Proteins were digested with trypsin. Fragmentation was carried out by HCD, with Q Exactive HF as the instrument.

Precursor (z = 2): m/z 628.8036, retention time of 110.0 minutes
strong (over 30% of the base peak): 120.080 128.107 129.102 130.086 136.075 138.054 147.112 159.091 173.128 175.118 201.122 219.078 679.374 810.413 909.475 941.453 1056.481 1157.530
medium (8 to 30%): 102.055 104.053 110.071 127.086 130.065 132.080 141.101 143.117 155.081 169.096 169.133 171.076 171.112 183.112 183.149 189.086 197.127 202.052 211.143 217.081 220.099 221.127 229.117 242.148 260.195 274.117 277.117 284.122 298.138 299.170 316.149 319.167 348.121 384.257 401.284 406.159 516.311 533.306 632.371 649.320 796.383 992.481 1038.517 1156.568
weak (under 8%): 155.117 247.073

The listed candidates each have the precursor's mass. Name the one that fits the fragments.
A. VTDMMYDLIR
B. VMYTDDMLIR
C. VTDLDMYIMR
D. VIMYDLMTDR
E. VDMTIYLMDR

It is A, VTDMMYDLIR.

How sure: 0.99
Fragment annotation:
175.118 → y1+
401.284 → y3+
516.311 → y4+
679.374 → y5+
810.413 → y6+
941.453 → y7+
1056.481 → y8+
1157.530 → y9+
201.122 → b2+
316.149 → b3+
384.257 → y3-NH3+
183.112 → b2-H2O+
298.138 → b3-H2O+
173.128 → a2+
189.086 → TD-CO internal
217.081 → TD internal
219.078 → DM-CO internal
229.117 → DL internal
247.073 → DM internal
348.121 → TDM internal
104.053 → imm. M
136.075 → imm. Y